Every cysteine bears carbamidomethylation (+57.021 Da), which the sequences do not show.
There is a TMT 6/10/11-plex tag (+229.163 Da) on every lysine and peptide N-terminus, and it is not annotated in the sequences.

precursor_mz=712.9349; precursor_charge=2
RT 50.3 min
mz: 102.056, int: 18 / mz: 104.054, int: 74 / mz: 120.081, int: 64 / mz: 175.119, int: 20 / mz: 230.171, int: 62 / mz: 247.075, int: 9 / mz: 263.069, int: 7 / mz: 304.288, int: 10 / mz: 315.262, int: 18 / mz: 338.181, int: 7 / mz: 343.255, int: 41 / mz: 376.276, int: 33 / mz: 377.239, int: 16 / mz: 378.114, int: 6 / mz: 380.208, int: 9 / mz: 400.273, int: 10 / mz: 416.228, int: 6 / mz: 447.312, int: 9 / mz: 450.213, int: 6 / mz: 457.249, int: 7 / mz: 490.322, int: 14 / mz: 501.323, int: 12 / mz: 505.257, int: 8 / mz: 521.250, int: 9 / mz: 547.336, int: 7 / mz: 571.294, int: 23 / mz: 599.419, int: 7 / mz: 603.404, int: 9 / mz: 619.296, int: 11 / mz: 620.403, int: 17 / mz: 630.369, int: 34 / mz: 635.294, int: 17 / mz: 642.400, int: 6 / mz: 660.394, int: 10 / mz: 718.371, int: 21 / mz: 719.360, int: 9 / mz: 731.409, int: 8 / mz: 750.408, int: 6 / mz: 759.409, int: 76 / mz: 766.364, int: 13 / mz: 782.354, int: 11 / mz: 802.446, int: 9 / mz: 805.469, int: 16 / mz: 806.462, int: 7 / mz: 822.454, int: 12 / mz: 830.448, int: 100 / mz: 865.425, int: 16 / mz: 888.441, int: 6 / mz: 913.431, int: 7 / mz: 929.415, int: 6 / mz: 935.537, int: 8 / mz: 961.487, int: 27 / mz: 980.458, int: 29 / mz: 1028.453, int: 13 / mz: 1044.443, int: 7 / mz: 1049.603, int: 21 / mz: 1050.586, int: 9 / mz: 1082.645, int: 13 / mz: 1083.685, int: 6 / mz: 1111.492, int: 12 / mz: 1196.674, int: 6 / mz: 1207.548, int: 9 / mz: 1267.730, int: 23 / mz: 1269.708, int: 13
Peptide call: LFLSDMIK (0.95)
Bonds covered: 5 of 7
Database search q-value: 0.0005
Peak labels:
y1 376.276
y3 620.403
y5 822.454
y6 935.537
b1 343.255
b2 490.322
b3 603.404
b5 805.469
b7 1049.603
a1 315.262
M immonium 104.054
F immonium 120.081
cleaved tag 230.171

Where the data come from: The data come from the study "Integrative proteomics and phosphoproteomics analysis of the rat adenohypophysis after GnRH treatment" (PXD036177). The sample comes from Rattus norvegicus. Recorded for this sample: material: adenohypophysis; multiplexed conditions: negative control and GnRH (gonadorelin) treated. Proteins were cut into peptides with trypsin. Note that the data were acquired on Q Exactive HF with HCD fragmentation.